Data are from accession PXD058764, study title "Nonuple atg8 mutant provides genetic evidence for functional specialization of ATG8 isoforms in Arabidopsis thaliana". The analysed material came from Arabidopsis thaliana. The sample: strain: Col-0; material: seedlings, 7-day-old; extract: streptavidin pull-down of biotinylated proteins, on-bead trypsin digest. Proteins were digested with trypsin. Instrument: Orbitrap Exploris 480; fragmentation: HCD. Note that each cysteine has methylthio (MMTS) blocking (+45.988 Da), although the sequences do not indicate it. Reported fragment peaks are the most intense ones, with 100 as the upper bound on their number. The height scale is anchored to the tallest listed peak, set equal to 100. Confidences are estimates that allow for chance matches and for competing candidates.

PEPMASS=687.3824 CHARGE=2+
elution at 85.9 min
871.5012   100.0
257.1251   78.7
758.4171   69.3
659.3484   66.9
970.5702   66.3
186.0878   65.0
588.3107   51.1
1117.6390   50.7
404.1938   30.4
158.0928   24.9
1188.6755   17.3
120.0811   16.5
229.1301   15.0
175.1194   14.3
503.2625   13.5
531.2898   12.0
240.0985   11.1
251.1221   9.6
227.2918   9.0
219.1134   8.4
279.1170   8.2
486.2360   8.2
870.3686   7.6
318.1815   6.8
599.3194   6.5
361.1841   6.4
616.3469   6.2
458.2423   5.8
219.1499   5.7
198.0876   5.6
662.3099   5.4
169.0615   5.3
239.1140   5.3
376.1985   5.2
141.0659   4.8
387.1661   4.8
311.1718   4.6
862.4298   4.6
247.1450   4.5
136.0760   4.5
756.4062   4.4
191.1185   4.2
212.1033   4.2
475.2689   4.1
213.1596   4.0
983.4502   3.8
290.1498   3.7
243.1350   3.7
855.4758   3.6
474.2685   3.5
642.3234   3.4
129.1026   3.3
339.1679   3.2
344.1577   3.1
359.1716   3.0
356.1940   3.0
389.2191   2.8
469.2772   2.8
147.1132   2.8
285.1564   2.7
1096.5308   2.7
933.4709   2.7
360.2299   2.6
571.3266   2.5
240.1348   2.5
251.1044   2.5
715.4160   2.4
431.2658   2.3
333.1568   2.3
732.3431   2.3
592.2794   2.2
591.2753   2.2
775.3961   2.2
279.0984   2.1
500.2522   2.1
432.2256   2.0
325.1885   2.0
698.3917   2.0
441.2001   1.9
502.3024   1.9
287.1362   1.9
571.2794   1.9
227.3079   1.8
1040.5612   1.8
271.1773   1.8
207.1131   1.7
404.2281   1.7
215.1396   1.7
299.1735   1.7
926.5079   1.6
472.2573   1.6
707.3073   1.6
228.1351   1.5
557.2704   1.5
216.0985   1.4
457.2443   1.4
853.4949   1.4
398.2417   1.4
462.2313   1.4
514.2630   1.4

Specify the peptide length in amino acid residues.
It has 14 residues.

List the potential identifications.
NAAFVLVAGGLGER
Probability correct: 0.99
Competing matches: n/a

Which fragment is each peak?
120.0811 immonium F, 158.0928 a2, 169.0615 b2-NH3, 175.1194 y1, 186.0878 b2, 191.1185 int(AF-CO), 213.1596 int(VL), 219.1134 int(AF), 219.1499 int(FV-CO), 228.1351 int(VAG), 229.1301 a3, 239.1140 b3-H2O, 240.0985 b3-NH3, 247.1450 int(FV), 257.1251 b3, 285.1564 int(VAGG), 287.1362 y2-NH3, 290.1498 int(AAF), 299.1735 int(AGGL), 318.1815 int(AFV), 344.1577 y3-NH3, 360.2299 int(FVL), 361.1841 y3, 376.1985 a4, 387.1661 b4-NH3, 389.2191 int(AAFV), 404.1938 b4, 431.2658 int(AFVL), 457.2443 y4-NH3, 474.2685 y4, 475.2689 a5, 486.2360 b5-NH3, 503.2625 b5, 514.2630 y5-NH3, 531.2898 y5, 571.2794 y6-NH3, 588.3107 y6, 599.3194 b6-NH3, 616.3469 b6, 642.3234 y7-NH3, 659.3484 y7, 698.3917 b7-NH3, 715.4160 b7, 758.4171 y8, 853.4949 y9-H2O, 871.5012 y9, 970.5702 y10, 1117.6390 y11, 1188.6755 y12

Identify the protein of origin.
UDP-sugar pyrophosphorylase (USP, Q9C5I1), residues 128 to 141 (shared; other genes: 3).

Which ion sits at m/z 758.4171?
Ion: y8. m/z: 758.4171. Corresponds to the last 8 residues (VAGGLGER), charge 1+.

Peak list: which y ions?
y1, y3, y4, y5, y6, y7, y8, y9, y10, y11 and y12.